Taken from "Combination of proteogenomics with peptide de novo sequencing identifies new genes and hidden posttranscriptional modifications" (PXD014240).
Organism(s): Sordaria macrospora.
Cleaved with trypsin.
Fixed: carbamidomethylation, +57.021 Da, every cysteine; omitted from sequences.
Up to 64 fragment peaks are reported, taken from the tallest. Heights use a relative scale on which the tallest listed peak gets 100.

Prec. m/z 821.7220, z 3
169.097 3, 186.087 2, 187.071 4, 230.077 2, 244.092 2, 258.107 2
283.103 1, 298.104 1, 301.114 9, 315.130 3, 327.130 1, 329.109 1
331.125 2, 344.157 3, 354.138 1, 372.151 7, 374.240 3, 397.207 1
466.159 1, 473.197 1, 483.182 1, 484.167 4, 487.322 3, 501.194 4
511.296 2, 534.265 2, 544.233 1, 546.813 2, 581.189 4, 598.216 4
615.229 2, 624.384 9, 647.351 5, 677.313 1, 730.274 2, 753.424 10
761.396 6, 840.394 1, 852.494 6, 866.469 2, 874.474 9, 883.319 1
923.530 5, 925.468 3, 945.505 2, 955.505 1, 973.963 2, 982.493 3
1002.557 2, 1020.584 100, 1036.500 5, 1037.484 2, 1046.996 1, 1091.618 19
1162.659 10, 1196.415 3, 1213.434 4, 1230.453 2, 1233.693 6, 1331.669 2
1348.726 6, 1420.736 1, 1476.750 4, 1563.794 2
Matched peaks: 374.240: y3 +NIK | 487.322: y4 +L | 624.384: y5 +H | 753.424: y6 +E | 852.494: y7 +V | 923.530: y8 +A | 1020.584: y9 +P | 1091.618: y10 +A | 1162.659: y11 +A | 1233.693: y12 +A | 1348.726: y13 +D | 187.071: b2 +AD | 301.114: b3 +N | 372.151: b4 +A | 501.194: b5 +E | 1230.453: b13 | 283.103: b3-H2O | 354.138: b4-H2O | 483.182: b5-H2O | 484.167: b5-NH3 | 598.216: b6-NH3 | 883.319: b9-NH3 | 1213.434: b13-NH3 | 344.157: a4 | 473.197: a5 | 169.097: internal-AP | 186.087: internal-NA | 230.077: internal-DN | 244.092: internal-EN | 258.107: internal-ADA | 315.130: internal-NAE | 331.125: internal-SGAD | 397.207: internal-PAVE | 534.265: internal-PAVEH | 647.351: internal-PAVEHL
Call: ADNAENGNNSGADAAAPAVEHLNIK (confidence 0.99)
Modifications: none | Formula: C100H159N33O40 | Monoisotopic mass: 2462.1422 Da | Share of listed intensity explained: 78% | Backbone bonds with an ion: 15 of 24 | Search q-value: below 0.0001 | Precursor neutral mass: 2462.144 Da | Order not fixed by the main ion series: A1-D2, N6-A12, N23-K25